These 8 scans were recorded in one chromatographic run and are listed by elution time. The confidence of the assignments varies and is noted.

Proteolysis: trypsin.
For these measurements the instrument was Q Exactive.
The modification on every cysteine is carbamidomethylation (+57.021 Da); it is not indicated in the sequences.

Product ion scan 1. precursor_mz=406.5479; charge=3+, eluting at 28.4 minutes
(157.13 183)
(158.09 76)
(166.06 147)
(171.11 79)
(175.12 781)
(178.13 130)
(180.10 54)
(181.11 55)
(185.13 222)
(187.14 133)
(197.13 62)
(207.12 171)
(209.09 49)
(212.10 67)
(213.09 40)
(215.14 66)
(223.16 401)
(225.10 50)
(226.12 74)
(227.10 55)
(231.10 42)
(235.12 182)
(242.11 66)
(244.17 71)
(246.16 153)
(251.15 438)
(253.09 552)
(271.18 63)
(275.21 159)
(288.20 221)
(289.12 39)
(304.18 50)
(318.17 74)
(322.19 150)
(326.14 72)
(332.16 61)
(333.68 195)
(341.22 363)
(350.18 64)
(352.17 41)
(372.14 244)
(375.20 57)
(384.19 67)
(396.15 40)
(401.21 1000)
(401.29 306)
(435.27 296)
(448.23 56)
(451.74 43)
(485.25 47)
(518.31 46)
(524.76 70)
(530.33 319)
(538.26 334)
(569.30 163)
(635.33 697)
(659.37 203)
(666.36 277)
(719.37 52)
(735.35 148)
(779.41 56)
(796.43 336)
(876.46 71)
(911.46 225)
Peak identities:
y1+ +R	175.12
y3+ +PE	401.21
y5+ +PH	635.33
y5++	318.17
y7++ +IM(ox)	448.23
b2+ +HL	251.15
b3+ +A	322.19
b4+ +I	435.27
y1-NH3+	158.09
y3-NH3+	384.19
b3-H2O+	304.18
b5-CH4SO+	518.31
a2+	223.16
internal AIM(ox)	332.16
Candidate peptides:
1. HLAIM(ox)PHPER with an M+1 precursor	0.99
Elemental formula: C53H85N17O14S | Explained intensity: 38% | Backbone bonds with an ion: 6 of 9 | Stretches of unproven order: H1-L2, P6-H7, P8-E9

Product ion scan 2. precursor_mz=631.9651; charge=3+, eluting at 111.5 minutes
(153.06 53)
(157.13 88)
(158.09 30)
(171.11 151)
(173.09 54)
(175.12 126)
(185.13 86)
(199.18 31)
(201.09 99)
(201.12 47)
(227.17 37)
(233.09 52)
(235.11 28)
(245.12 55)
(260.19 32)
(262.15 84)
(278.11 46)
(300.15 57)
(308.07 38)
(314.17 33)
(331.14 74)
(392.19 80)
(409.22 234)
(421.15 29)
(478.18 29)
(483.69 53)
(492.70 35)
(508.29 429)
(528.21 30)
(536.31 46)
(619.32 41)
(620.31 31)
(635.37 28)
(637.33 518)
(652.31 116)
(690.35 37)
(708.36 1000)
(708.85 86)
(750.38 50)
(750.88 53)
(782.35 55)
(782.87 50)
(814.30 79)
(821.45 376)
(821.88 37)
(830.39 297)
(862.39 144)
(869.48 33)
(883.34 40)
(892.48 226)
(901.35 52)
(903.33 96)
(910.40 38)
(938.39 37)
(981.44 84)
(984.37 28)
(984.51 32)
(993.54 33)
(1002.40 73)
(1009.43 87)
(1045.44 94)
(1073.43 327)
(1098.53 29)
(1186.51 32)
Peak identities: none
Candidate peptides: unassigned

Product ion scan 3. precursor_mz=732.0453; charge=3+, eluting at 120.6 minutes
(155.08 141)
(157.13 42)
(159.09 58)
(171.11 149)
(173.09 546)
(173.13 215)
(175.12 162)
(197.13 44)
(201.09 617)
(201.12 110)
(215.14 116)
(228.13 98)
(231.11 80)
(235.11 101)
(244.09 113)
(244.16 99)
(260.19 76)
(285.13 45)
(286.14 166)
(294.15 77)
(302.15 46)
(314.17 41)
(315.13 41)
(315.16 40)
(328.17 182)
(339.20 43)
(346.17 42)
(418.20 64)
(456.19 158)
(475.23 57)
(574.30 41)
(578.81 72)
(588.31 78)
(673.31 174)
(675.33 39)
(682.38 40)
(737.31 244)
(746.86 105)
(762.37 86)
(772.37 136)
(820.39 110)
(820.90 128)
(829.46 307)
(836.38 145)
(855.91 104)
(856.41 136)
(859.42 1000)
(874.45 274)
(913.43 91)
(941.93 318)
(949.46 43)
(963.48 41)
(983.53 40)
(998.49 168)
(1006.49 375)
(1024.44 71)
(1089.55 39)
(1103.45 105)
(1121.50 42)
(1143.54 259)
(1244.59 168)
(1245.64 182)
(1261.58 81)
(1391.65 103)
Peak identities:
y2+ +M(ox)K	294.15
y6+	737.31
y7+ +V	836.38
y8+ +I	949.46
y8++	475.23
b2+ +IS	201.12
b6+	682.38
b7+ +F	829.46
b11+	1245.64
y6-CH4SO+	673.31
b10-H2O++	578.81
a2+	173.13
Candidate peptides:
1. ISERPVFPFTAIVGQEEM(ox)K	0.90
Elemental formula: C99H156N24O30S | Explained intensity: 18% | Backbone bonds with an ion: 7 of 18 | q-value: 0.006 | Stretches of unproven order: I1-S2, E3-V6, P8-A11, G14-E17, M18-K19

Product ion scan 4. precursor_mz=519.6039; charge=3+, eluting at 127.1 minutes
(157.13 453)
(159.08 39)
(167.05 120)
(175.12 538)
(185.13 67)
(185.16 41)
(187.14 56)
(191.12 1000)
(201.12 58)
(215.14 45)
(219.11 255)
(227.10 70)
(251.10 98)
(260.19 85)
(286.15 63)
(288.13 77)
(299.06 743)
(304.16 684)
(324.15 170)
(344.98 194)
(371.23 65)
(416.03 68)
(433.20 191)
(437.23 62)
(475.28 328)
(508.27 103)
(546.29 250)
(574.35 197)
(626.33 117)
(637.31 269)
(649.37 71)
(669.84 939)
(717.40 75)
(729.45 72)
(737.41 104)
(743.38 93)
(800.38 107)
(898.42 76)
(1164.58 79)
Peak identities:
y1+ +R	175.12
y2+ +E	304.16
y3+ +E	433.20
y4+ +I	546.29
y11++	626.33
y12++ +S	669.84
y13++ +F	743.38
b2+ +AF	219.11
b9+	898.42
y2-H2O+	286.15
b3-H2O+	288.13
a2+	191.12
internal SA	159.08
internal LT-CO	187.14
internal LT	215.14
internal VE(na)	251.10
Candidate peptides:
1. AFSAVELTGIIEER plus a sodium ion in place of a proton (+21.982 Da), site not determined	0.90

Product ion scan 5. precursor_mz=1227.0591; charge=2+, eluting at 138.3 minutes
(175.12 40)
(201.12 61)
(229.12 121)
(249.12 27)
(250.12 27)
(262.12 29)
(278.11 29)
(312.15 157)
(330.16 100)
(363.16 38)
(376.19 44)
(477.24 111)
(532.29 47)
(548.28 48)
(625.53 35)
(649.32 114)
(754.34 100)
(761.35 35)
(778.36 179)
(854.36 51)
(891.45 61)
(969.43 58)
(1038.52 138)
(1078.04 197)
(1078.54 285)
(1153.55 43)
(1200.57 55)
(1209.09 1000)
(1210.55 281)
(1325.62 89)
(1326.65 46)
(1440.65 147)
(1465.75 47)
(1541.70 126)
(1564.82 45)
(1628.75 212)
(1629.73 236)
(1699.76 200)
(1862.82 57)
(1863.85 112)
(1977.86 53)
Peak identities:
y1+ +R	175.12
y3+ +SN	376.19
y5+ +AT	548.28
y6+ +T	649.32
y8+ +VE(me)	891.45
y9+ +F	1038.52
y10+ +D	1153.55
y12+ +TA	1325.62
y13+ +D	1440.65
y14+ +T	1541.70
y15+ +S	1628.75
y16+ +A	1699.76
y17+ +Y	1862.82
b2+ +DI	229.12
b3+ +T	330.16
b4+ +F	477.24
b6+ +NY	754.34
b3-H2O+	312.15
a2+	201.12
internal TF	249.12
internal NY-CO	250.12
internal FN	262.12
internal NY	278.11
internal TFN	363.16
Candidate peptides:
1. DITFNYASTDTADFVE(me)TATSNR	0.30
2. other	0.70

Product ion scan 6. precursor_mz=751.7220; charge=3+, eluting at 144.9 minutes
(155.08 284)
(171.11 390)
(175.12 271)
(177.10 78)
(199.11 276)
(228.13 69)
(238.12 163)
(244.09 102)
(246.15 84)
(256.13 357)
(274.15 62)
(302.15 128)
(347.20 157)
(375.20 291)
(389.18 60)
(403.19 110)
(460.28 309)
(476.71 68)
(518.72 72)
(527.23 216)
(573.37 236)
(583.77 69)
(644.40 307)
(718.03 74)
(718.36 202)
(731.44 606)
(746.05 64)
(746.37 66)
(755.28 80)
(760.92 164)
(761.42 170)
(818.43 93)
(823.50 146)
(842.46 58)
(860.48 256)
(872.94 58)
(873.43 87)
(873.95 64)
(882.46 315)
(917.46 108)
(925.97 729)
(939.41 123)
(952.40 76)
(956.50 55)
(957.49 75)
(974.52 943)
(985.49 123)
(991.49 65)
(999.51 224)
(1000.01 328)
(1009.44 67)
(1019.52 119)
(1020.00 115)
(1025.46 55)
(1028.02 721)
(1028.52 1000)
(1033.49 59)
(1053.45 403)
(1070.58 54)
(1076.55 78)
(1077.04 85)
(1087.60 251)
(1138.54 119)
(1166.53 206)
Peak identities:
y1+ +R	175.12
y2+ +A	246.15
y3+ +T	347.20
y4+ +L	460.28
y5+ +I	573.37
y6+ +A	644.40
y7+ +S	731.44
y8+ +E	860.48
y9+ +N	974.52
y10+ +L	1087.60
y15++	818.43
y17++ +GA	882.46
y18++ +S	925.97
y19++ +F	999.51
y20++ +G	1028.02
y21++ +P	1076.55
y21+++	718.03
b2+ +TP	199.11
b3+ +G	256.13
b4+ +F	403.19
b8+	755.28
b10+ +LA	939.41
b11+ +N	1053.45
b12+ +L	1166.53
y8-H2O+	842.46
y9-H2O+	956.50
y9-NH3+	957.49
y10-NH3+	1070.58
y17-NH3++	873.95
y18-NH3++	917.46
b3-H2O+	238.12
a2+	171.11
a3+	228.13
a4+	375.20
a11+	1025.46
a12+	1138.54
prec-NH3+++	746.05
internal PG	155.08
internal NE	244.09
internal PGF	302.15
internal PGFS	389.18
y19++ iso1	1000.01
y20++ iso1	1028.52
Candidate peptides:
1. TPGFSGADLANLLNESAILTAR + a sodium ion in place of a proton (+21.982 Da) (site open)	0.90

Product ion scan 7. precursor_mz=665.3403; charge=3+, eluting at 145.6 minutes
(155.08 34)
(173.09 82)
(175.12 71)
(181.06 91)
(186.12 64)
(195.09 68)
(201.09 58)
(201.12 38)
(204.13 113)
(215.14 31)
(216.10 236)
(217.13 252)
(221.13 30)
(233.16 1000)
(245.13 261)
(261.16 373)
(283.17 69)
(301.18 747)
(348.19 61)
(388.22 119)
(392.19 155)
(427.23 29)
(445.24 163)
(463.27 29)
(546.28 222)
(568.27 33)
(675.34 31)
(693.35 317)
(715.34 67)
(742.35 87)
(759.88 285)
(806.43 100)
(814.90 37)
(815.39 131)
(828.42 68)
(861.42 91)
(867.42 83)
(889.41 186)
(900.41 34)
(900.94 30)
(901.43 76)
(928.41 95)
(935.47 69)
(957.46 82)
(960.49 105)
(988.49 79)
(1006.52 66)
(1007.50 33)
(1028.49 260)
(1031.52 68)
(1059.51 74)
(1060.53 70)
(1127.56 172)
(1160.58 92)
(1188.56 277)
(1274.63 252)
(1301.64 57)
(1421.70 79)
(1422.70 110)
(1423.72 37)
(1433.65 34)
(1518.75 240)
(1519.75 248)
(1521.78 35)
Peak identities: none
Candidate peptides: not identified

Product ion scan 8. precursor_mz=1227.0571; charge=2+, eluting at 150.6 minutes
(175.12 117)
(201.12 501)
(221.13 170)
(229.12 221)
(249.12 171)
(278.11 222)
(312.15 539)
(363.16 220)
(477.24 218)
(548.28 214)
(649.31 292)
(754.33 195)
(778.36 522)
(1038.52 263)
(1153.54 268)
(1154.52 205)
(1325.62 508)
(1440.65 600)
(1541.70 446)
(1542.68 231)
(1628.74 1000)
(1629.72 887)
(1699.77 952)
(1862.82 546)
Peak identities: none
Candidate peptides: unknown